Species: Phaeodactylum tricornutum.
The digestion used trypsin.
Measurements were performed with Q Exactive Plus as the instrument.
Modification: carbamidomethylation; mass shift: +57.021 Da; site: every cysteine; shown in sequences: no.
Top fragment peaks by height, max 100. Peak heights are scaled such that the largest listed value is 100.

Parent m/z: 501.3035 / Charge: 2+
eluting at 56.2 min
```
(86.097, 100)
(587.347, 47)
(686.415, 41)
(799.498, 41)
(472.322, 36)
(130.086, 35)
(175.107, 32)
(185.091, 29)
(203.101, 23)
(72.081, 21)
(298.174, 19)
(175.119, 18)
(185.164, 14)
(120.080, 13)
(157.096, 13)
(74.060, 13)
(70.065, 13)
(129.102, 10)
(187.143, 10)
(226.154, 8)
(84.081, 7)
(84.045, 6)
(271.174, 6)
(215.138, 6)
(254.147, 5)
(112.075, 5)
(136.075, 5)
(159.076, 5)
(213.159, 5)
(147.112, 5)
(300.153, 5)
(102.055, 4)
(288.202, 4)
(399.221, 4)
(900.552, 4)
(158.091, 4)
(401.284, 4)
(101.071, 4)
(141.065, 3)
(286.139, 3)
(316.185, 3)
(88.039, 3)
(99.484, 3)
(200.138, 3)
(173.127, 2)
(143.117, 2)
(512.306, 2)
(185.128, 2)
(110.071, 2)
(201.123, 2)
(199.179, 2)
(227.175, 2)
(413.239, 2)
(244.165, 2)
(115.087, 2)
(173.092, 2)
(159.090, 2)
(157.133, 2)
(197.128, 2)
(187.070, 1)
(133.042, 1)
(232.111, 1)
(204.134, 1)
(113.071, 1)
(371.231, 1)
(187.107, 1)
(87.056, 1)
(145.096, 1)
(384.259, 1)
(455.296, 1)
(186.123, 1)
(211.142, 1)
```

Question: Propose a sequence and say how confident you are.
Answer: TTLVDALIR
Reliability: high

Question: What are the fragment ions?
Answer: 86.097 [imm L/I] | 587.347 [y5] | 686.415 [y6] | 799.498 [y7] | 472.322 [y4] | 175.107 [a2] | 185.091 [b2-H2O] | 203.101 [b2] | 72.081 [imm V] | 298.174 [b3-H2O] | 175.119 [y1] | 185.164 [int(LV-CO)] | 74.060 [a1] | 187.143 [int(TL-CO)] | 271.174 [y2-NH3] | 215.138 [int(TL)] | 159.076 [int(DA-CO)] | 213.159 [int(LV)] | 300.153 [int(DAL)] | 288.202 [y2] | 399.221 [int(LVDA)] | 900.552 [y8] | 158.091 [y1-NH3] | 401.284 [y3] | 286.139 [int(VDA)] | 316.185 [b3] | 88.039 [imm D] | 185.128 [int(AL)] | 199.179 [int(LI-CO)] | 227.175 [int(LI)] | 413.239 [int(DALI)] | 157.133 [int(AL-CO)] | 197.128 [int(TL-H2O)] | 187.070 [int(DA)] | 384.259 [y3-NH3] | 455.296 [y4-NH3]